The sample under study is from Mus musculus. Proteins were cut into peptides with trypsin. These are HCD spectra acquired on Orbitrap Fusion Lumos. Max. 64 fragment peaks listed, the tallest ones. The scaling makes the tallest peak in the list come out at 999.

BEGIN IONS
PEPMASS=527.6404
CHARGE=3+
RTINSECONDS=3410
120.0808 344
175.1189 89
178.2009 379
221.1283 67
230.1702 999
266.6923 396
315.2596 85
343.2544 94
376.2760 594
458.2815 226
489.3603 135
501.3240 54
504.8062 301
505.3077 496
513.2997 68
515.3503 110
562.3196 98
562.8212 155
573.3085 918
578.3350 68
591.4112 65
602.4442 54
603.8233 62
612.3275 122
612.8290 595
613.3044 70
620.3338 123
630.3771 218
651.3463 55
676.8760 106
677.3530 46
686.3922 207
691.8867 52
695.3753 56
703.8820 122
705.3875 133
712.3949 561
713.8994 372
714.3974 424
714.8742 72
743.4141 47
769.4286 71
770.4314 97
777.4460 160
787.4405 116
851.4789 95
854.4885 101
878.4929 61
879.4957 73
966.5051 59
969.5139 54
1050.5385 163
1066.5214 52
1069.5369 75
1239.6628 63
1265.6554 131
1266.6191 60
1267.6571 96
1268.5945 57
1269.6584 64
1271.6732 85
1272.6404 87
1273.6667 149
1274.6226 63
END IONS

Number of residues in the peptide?
9 residues.

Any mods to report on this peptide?
Yes, the peptide has a TMT 6/10/11-plex tag on the N-terminus and a TMT 6/10/11-plex tag on K9.

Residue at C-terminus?
That is lysine (K).

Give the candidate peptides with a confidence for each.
{"[+229.1629]-IDDLTFDRK[+229.1629]": "99%"}

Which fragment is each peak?
230.1702 is whole tag | 573.3085 is b3 | 376.2760 is y1 | 266.6923 is y2(2+) | 120.0808 is F immonium | 504.8062 is y6(2+) | 458.2815 is b2 | 630.3771 is y3-NH3 | 686.3922 is b4 | 777.4460 is y4-NH3 | 787.4405 is b5 | 515.3503 is y2-NH3 | 562.3196 is y7(2+) | 343.2544 is b1 | 315.2596 is a1 | 769.4286 is b5-H2O | 878.4929 is y5-NH3